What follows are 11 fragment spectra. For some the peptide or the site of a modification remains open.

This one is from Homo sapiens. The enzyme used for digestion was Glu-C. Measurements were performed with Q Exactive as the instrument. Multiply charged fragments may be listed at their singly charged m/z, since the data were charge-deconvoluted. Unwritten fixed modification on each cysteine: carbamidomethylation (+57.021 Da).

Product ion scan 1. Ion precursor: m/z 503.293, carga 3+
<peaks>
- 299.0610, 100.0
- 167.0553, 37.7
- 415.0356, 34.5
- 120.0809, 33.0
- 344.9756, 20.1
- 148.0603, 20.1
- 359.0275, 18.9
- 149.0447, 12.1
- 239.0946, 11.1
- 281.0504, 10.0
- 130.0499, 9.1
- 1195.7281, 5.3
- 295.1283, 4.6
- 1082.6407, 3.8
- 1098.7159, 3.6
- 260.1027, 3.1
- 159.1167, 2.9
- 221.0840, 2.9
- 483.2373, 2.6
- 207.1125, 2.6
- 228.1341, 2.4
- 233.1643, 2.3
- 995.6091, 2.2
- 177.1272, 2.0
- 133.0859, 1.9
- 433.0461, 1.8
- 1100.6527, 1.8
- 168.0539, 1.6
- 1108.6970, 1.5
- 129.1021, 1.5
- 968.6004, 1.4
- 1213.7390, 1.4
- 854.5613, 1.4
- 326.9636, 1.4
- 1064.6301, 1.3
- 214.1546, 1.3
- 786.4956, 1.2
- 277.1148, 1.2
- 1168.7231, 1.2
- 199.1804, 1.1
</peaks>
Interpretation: QLRKLFIGGLSFE (90%)
Share of listed intensity explained: 23%; Observed mass: 1506.857 Da
Annotation: 120.08 -> Imm-F; 130.05 -> y1-H2O+; 148.06 -> y1+; 214.15 -> a2+; 228.13 -> internal IGG; 277.11 -> y2-H2O+; 295.13 -> y2+; 786.50 -> b6+; 995.61 -> b9-H2O+; 1108.70 -> b10-H2O+; 1195.73 -> b11-H2O+; 1213.74 -> b11+

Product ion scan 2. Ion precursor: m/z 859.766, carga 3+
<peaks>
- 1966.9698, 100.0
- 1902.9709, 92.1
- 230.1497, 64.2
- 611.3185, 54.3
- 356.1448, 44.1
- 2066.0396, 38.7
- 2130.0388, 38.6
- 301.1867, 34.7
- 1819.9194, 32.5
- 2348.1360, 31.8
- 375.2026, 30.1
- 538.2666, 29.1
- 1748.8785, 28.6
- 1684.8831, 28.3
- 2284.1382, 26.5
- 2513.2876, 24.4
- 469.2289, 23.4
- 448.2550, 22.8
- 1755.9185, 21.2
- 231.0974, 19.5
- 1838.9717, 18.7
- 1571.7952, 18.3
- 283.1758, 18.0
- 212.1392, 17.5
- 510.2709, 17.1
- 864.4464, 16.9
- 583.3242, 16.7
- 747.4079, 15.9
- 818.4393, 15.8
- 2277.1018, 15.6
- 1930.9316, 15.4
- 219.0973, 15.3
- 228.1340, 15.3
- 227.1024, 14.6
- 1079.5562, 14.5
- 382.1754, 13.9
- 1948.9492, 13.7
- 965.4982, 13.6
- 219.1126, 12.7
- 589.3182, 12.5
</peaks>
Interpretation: TKAFYPEEISSM[Oxidation]VLTKM[Oxidation]KEIAE (90%)
Share of listed intensity explained: 70%; Observed mass: 2576.276 Da
Annotation: 212.14 -> b2-H2O+; 219.10 -> y2+; 219.11 -> internal AF; 227.10 -> internal PE; 230.15 -> b2+; 283.18 -> b3-H2O+; 301.19 -> b3+; 356.14 -> internal PEE; 382.18 -> internal AFY; 448.26 -> b4+; 469.23 -> internal PEEI; 510.27 -> internal KAFY; 583.32 -> a5+; 589.32 -> y5+; 611.32 -> b5+; 864.45 -> y7+; 965.50 -> y8+; 1902.97 -> y17-CH4SO+; 1948.95 -> y17-H2O+; 1966.97 -> y17+; 2066.04 -> y18-CH4SO+; 2130.04 -> y18+; 2277.10 -> y19+; 2284.14 -> y20-CH4SO+; 2348.14 -> y20+

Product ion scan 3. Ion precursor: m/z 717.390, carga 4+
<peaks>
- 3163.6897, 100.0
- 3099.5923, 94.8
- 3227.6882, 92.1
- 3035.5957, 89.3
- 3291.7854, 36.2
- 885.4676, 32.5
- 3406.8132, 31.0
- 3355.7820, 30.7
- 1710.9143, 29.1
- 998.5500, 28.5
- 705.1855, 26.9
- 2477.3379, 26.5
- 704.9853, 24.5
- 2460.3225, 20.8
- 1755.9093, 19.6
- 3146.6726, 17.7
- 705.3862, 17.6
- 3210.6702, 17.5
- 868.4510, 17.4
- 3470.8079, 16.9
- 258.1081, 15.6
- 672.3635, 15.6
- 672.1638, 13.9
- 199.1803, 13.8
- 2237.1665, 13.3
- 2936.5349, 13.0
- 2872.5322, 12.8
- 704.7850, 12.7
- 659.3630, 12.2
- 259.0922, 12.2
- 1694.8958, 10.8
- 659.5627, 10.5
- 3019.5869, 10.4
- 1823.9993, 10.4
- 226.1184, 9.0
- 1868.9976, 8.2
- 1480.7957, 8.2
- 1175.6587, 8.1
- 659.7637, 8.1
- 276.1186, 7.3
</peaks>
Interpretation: KLSLAQEDLISNRNQIGNQNKLIQE (90%)
Share of listed intensity explained: 20%; Observed mass: 2865.531 Da
Annotation: 258.11 -> y2-H2O+; 259.09 -> y2-NH3+; 276.12 -> y2+; 885.47 -> b8+; 998.55 -> b9+; 1710.91 -> b15+; 1755.91 -> y15+; 1824.00 -> b16+; 1869.00 -> y16+; 2237.17 -> b20+; 2460.32 -> b22-H2O+

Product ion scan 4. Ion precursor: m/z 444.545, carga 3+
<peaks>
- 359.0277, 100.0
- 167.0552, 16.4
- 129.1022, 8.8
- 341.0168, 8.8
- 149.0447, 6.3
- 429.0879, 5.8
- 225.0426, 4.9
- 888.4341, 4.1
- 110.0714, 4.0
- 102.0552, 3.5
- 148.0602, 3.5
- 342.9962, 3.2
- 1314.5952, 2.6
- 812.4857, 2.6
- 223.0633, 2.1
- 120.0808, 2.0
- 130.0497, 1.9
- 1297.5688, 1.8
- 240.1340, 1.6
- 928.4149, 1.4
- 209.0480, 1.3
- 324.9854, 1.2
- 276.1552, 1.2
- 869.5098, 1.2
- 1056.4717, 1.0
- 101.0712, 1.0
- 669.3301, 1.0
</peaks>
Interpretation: KEEFEHQQKE (90%)
Share of listed intensity explained: 11%; Observed mass: 1330.613 Da
Annotation: 101.07 -> Imm-Q; 102.06 -> Imm-E; 110.07 -> Imm-H; 120.08 -> Imm-F; 130.05 -> y1-H2O+; 148.06 -> y1+; 240.13 -> b2-H2O+; 276.16 -> y2+; 669.33 -> y5+; 928.41 -> b7+; 1056.47 -> b8+

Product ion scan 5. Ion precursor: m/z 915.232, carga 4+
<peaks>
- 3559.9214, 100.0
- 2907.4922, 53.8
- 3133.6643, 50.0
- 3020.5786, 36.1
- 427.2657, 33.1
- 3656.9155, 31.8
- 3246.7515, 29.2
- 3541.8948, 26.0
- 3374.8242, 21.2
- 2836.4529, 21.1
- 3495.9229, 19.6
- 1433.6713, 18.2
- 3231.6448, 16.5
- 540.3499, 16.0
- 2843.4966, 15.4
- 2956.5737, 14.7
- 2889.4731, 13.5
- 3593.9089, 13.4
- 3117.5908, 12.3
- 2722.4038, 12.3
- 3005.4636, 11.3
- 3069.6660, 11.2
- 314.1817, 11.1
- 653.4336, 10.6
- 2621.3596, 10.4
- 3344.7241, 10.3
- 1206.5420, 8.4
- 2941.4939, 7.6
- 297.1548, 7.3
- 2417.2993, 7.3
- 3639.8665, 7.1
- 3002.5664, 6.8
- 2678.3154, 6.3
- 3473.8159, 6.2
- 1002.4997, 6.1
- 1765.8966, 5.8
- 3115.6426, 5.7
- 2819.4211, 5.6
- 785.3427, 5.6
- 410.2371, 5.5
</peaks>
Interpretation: NAKILIANTGM[Oxidation]DTDKIKIFGSRVRVDS[Phospho]TAKVAE (45%); else NAKILIANTGM[Oxidation]DTDKIKIFGSRVRVDST[Phospho]AKVAE (40%)
The peaks do not settle the modification site.
Observed mass: 3656.899 Da
Annotation under the best match: 297.15 -> b3-NH3+; 314.18 -> b3+; 410.24 -> b4-NH3+; 427.27 -> b4+; 540.35 -> b5+; 653.43 -> b6+; 785.34 -> y7+; 1002.50 -> y27+++; 2417.30 -> y22-H3PO4+; 2621.36 -> y24-H3PO4+; 2722.40 -> y25-H3PO4+; 2836.45 -> y26-H3PO4+; 2907.49 -> y27-H3PO4+; 3005.46 -> y27+; 3020.58 -> y28-H3PO4+; 3133.66 -> y29-H3PO4+; 3231.64 -> y29+; 3246.75 -> y30-H3PO4+; 3344.72 -> y30+; 3374.82 -> y31-H3PO4+

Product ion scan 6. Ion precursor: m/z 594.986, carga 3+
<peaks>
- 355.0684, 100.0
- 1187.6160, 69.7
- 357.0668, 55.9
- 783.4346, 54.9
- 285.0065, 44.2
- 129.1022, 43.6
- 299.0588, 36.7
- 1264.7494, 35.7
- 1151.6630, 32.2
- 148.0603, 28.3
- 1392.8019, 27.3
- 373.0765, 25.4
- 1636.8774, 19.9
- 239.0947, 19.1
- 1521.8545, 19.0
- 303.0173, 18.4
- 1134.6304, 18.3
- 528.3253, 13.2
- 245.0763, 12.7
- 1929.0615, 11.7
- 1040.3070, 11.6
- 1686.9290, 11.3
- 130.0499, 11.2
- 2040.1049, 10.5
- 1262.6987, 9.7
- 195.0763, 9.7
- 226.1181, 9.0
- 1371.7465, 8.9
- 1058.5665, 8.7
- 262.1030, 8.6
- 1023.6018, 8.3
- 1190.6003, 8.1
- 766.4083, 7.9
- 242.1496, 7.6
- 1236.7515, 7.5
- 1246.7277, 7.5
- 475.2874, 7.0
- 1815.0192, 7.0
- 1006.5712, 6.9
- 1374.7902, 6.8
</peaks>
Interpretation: VRGSKPGKNVQLQENE (90%)
Share of listed intensity explained: 28%; Observed mass: 1781.936 Da
Annotation: 130.05 -> y1-H2O+; 148.06 -> y1+; 245.08 -> y2-NH3+; 262.10 -> y2+; 528.33 -> b5+; 1006.57 -> b10-NH3+; 1023.60 -> b10+; 1134.63 -> b11-NH3+; 1151.66 -> b11+; 1236.75 -> a12+; 1246.73 -> b12-H2O+; 1264.75 -> b12+; 1374.79 -> b13-H2O+; 1392.80 -> b13+; 1521.85 -> b14+

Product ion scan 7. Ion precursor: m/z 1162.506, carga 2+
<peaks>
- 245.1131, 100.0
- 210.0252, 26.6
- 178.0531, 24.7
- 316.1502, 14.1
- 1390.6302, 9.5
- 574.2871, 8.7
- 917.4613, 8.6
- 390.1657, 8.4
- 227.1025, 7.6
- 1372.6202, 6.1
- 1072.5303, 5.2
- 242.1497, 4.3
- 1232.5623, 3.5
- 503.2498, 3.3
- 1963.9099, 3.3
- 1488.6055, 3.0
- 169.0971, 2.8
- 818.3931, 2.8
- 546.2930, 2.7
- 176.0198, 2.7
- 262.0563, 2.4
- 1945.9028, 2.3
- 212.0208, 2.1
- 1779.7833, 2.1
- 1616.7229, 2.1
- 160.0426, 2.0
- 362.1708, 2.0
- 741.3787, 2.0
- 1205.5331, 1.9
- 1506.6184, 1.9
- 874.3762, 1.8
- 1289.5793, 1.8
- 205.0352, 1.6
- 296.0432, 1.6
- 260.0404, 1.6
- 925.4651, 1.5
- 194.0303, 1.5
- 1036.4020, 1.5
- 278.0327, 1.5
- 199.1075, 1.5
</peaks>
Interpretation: GIAISDTTTTFCGT[Phospho]PEYLAPE (15%); else GIAISDTTTT[Phospho]FCGTPEYLAPE (15%); else GIAISDTTT[Phospho]TFCGTPEYLAPE (5%); else GIAISDTT[Phospho]TTFCGTPEYLAPE (5%)
The peaks do not settle the modification site.
Observed mass: 2322.997 Da
Annotation under the best match: 169.10 -> internal AP; 227.10 -> y2-H2O+; 242.15 -> b3+; 245.11 -> y2+; 316.15 -> y3+; 390.17 -> internal PEY; 503.25 -> internal PEYL; 574.29 -> y5-H2O+; 741.38 -> b8-H2O+; 818.39 -> y7+; 1488.61 -> b14-H2O+; 1506.62 -> b14+

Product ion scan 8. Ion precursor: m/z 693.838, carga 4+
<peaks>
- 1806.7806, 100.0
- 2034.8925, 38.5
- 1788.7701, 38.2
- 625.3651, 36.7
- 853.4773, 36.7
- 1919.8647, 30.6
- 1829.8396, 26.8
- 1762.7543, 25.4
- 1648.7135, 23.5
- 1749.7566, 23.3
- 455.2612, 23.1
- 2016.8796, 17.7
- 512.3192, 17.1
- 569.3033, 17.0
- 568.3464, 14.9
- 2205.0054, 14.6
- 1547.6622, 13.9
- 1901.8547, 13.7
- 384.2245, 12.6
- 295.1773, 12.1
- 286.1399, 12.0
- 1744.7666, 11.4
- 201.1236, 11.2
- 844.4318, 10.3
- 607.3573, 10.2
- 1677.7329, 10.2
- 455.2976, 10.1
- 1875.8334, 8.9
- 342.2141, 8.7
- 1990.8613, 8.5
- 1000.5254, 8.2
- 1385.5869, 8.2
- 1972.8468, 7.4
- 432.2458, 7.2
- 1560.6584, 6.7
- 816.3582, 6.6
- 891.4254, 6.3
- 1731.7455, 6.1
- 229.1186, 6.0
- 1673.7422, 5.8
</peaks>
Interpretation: AKAAAIGIDLGTTY[Phospho]SCVGVFQHGKVE (45%); else AKAAAIGIDLGTTYS[Phospho]CVGVFQHGKVE (15%); else AKAAAIGIDLGTT[Phospho]YSCVGVFQHGKVE (15%); else AKAAAIGIDLGT[Phospho]TYSCVGVFQHGKVE (15%)
The peaks do not settle the modification site.
Observed mass: 2771.323 Da
Annotation under the best match: 229.12 -> y2-H2O+; 342.21 -> b4+; 432.25 -> y4+; 569.30 -> y5+; 844.43 -> y7+; 1000.53 -> y9+; 1673.74 -> b16+; 1829.84 -> b18+

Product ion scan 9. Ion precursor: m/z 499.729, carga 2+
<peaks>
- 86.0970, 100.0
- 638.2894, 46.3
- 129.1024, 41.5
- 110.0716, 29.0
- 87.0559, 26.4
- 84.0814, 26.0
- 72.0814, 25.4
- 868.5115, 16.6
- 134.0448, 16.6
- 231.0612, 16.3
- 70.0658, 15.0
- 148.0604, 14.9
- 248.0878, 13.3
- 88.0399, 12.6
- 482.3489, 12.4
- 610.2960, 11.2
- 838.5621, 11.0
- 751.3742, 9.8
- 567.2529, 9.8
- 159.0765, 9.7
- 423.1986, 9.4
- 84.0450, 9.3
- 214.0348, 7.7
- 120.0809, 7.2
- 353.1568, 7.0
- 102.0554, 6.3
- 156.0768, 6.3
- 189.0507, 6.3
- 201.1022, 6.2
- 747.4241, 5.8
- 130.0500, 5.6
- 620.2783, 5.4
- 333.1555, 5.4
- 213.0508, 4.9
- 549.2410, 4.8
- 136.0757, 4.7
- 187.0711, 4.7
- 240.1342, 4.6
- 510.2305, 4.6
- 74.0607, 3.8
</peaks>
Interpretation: DAVHSGALND (98%)
Share of listed intensity explained: 62%; Observed mass: 997.443 Da
Annotation: 72.08 -> Imm-V; 86.10 -> Imm-L/I; 87.06 -> Imm-N; 88.04 -> a1+; 110.07 -> Imm-H; 134.04 -> y1+; 159.08 -> a2+; 187.07 -> b2+; 231.06 -> y2-NH3+; 248.09 -> y2+; 353.16 -> internal HSGA; 423.20 -> b4+; 510.23 -> b5+; 549.24 -> b6-H2O+; 567.25 -> b6+; 610.30 -> a7+; 620.28 -> b7-H2O+; 638.29 -> b7+; 751.37 -> b8+

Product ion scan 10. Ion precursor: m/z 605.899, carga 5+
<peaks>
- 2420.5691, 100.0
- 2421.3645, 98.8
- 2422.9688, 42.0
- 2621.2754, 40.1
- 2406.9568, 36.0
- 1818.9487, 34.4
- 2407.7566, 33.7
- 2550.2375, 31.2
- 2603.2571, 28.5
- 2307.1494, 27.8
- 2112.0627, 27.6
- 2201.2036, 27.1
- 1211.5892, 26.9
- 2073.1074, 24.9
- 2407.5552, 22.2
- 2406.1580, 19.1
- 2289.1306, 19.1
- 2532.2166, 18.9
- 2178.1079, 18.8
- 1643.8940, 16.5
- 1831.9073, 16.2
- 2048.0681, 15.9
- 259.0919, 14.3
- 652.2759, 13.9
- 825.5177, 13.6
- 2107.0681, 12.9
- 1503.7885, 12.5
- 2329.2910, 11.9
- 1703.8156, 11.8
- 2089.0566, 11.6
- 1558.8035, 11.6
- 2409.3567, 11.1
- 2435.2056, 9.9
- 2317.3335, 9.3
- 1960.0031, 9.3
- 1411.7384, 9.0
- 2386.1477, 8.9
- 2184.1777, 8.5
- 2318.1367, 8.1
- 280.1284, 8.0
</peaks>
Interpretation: HNERDRRIYANMFKKFAEQDAKEE (90%)
Share of listed intensity explained: 31%; Observed mass: 3024.459 Da
Annotation: 259.09 -> y2-H2O+; 652.28 -> b5+; 1703.82 -> b13+; 1831.91 -> b14+; 1960.00 -> b15+; 2089.06 -> b16-H2O+; 2107.07 -> b16+; 2178.11 -> b17+; 2289.13 -> b18-H2O+; 2307.15 -> b18+; 2435.21 -> b19+; 2532.22 -> b20-H2O+; 2550.24 -> b20+; 2603.26 -> b21-H2O+; 2621.28 -> b21+

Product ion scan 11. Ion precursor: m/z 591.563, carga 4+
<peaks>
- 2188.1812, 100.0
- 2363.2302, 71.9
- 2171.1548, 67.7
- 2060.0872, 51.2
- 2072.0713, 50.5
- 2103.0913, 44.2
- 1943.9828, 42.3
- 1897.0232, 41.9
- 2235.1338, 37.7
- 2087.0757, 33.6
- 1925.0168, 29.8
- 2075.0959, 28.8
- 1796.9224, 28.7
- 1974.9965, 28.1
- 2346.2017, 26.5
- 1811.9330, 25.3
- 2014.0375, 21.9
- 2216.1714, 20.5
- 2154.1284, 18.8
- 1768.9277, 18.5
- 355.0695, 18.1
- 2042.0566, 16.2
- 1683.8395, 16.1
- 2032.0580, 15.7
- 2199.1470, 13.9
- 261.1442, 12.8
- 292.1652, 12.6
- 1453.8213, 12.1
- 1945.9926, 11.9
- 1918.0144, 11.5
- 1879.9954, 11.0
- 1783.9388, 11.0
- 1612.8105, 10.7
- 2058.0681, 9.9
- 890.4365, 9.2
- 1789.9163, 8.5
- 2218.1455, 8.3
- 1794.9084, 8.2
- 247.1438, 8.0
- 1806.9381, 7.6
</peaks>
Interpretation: KYKAEDEVQRERVSAKNALE (90%)
Share of listed intensity explained: 48%; Observed mass: 2362.223 Da
Annotation: 261.14 -> y2+; 292.17 -> b2+; 1789.92 -> b15+; 1918.01 -> b16+; 1943.98 -> y17+; 2014.04 -> b17-H2O+; 2032.06 -> b17+; 2072.07 -> y18+; 2075.10 -> a18+; 2103.09 -> b18+; 2188.18 -> a19+; 2199.15 -> b19-NH3+; 2216.17 -> b19+; 2235.13 -> y19+; 2363.23 -> prec+